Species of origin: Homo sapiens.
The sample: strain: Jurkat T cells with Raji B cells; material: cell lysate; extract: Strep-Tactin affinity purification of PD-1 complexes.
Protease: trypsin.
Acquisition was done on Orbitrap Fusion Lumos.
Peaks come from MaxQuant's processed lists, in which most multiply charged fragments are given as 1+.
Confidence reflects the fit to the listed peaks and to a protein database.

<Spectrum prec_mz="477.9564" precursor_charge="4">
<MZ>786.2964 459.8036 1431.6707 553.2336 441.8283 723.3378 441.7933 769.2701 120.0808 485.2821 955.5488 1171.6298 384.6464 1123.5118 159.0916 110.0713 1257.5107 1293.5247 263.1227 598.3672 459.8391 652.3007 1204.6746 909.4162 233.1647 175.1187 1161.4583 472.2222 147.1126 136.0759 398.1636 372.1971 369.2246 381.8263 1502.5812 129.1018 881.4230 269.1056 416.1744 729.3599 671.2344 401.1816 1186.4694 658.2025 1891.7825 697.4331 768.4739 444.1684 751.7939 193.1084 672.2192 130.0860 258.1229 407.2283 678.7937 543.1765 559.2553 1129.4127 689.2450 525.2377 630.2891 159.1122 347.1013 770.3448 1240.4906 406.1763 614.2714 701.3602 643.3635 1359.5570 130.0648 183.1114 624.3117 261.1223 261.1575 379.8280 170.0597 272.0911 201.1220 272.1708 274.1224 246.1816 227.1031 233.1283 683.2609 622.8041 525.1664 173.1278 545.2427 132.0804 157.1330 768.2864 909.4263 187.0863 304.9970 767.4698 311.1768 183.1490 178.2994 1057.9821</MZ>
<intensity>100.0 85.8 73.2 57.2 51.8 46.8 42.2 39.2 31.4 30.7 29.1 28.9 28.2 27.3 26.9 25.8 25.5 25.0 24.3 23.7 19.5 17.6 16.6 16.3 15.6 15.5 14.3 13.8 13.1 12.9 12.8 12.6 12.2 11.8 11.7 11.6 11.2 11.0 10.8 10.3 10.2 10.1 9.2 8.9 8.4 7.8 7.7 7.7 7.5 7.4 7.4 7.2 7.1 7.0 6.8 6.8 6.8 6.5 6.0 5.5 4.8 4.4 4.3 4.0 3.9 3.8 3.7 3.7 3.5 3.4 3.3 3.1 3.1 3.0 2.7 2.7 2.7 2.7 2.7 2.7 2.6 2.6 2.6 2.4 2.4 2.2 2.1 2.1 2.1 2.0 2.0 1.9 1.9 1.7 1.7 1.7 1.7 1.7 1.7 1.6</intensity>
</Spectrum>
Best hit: HMFHVAWVDPEDPYK, carrying a calcium ion in place of two protons (+37.947 Da) at an undetermined site
Reliability: strong, 90%
Other candidates: none
Source protein: Acetyl-CoA carboxylase 1 (ACACA, Q13085)
Organism: Homo sapiens
Observed mass: 1907.796 Da
Explained peaks:
110.0713 imm. H
120.0808 imm. F
129.1018 y1-18
130.0860 y1-17
136.0759 imm. Y
147.1126 y1
159.0916 imm. W
233.1283 int. PY-28
258.1229 int. AW
261.1223 int. PY
269.1056 b2
384.6464 y6-18^2+
398.1636 b3-18
401.1816 int. WVD
407.2283 y3
416.1744 b3
525.2377 a4
553.2336 b4
652.3007 b5
671.2344 y5-18
672.2192 y5-17
678.7937 y11^2+
689.2450 y5
723.3378 b6
751.7939 b12^2+
768.2864 y6-18
769.2701 y6-17
786.2964 y6
881.4230 a7
909.4162 b7
1123.5118 b9
1186.4694 y9
1240.4906 y10-17
1257.5107 y10
1502.5812 b12